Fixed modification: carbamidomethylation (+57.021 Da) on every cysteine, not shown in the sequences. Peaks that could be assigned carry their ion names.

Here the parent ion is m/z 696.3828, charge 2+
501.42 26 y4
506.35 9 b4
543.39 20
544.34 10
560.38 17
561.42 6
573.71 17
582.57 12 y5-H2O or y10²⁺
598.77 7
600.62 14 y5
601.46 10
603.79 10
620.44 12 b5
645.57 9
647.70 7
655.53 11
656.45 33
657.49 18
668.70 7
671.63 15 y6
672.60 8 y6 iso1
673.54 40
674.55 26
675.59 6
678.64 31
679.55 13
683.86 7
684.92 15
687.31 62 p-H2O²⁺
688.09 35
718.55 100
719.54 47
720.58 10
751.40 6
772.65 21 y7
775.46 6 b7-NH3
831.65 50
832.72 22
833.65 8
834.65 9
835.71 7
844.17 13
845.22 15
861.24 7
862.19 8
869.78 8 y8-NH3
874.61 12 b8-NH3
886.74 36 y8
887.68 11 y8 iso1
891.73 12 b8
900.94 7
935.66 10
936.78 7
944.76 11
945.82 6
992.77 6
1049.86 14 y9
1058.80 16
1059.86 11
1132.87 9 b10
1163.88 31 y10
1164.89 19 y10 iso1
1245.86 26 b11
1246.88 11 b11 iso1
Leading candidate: VENYNTAVQLIK (confidence 0.99)
Modified residues: none; Monoisotopic mass: 1390.7456 Da; Precursor mass error: +3.9 ppm; Share of listed intensity explained: 34%; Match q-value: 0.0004; Protein match: VOC domain-containing protein (SELMODRAFT_128550, D8SZB0)

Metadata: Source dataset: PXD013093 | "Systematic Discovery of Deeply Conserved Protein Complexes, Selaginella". Taxon: Selaginella moellendorffii. Sample details: run type: fraction series; material: green tissue; extract: native protein extract, size exclusion chromatography; fraction: SEC fraction 30. Proteins were subjected to digestion with trypsin. Instrument used: Orbitrap Fusion Lumos. The fragment scans are low resolution (about ±0.5 m/z).